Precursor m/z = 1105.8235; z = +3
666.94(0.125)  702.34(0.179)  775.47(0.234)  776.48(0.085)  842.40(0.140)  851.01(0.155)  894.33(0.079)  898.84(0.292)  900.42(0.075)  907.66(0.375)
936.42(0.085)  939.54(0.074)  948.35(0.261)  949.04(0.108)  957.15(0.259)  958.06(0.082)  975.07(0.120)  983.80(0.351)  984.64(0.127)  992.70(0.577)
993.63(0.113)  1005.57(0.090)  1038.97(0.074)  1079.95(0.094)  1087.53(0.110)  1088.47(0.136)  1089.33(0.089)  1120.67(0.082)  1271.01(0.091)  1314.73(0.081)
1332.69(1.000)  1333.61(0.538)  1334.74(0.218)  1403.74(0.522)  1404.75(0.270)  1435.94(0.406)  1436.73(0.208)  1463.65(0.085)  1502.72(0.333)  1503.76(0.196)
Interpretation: SDNEPENEEIRSDGAGIVAPDDETPTWSER
Probability: 0.90
Modifications: none | Monoisotopic mass: 3314.4447 Da | Precursor mass error: +1.2 ppm | Protein match: Cytochrome bc complex cytochrome b subunit (FQA18_17560, A0A558G192) | Location: 2-31 | Organism: Haloferax volcanii | Measured neutral mass: 3314.449 Da | Residues the ladder does not order: S1-E4, P5-I10, R11-G16, P20-D21, E23-T24, P25-R30
Peak assignments: y11+ = 1332.69, b19++ = 992.70, y11+ 13C = 1333.61, y12+ = 1403.74, y26++ = 1435.94, b17++ = 907.66, b19-H2O++ = 983.80, y13+ = 1502.72, y12+ 13C = 1404.75, b18++ = 957.15, y6+ = 775.47, y13+ 13C = 1503.76, y12++ = 702.34, b16++ = 851.01, y11++ = 666.94, y20++ = 1079.95, b24++ = 1271.01, y8+ = 1005.57, y6+ 13C = 776.48, y9+ = 1120.67

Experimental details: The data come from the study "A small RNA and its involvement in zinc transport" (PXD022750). This one is from Haloferax volcanii. Digestion: trypsin. The spectra come from LTQ Orbitrap Velos, and fragmentation was by CID. Fragment m/z values are accurate only to about 0.5.